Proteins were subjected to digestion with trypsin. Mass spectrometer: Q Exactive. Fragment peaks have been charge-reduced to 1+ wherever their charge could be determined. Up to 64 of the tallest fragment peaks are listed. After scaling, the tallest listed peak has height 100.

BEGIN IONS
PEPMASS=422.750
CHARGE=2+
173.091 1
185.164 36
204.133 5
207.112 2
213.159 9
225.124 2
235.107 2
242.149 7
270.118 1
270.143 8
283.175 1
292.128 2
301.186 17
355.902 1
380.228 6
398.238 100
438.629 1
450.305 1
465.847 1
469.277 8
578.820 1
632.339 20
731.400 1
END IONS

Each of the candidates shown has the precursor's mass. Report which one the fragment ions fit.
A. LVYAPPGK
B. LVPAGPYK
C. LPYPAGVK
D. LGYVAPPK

Answer: A (LVYAPPGK). In terms of matched b and y ions, the counts are 7 for A, 3 for B, 1 for C and 1 for D.

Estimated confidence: 99%
What each peak is:
- a2, 185.16
- y2, 204.13
- internal-YA-CO, 207.11
- b2, 213.16
- internal-YA, 235.11
- y3-H2O, 283.18
- y3, 301.19
- y4-H2O, 380.23
- y4, 398.24
- y5, 469.28
- y6, 632.34
- y7, 731.40